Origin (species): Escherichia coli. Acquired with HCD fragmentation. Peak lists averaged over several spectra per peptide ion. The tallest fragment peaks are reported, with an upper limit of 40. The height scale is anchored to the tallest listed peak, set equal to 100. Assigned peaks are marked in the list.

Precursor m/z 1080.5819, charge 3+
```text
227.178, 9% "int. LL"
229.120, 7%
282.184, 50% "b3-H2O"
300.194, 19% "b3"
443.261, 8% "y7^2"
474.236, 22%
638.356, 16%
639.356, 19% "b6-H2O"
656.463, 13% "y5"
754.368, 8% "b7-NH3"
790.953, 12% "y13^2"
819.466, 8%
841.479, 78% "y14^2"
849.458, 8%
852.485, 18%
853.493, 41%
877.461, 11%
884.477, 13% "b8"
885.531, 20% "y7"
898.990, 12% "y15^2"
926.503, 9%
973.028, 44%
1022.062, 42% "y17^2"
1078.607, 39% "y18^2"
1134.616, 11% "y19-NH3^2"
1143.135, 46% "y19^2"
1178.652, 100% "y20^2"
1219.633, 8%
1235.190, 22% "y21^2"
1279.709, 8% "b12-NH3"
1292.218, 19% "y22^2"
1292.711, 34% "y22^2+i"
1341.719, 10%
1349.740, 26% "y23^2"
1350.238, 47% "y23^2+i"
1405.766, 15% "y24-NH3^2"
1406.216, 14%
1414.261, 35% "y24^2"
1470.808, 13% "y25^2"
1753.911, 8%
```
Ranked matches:
1) VSLLEDNLAELVFDTPLWLADNDRIVLR [likely]
2) VSLLEDNLAELVFDTPLWLADNDRLVLR [long shot]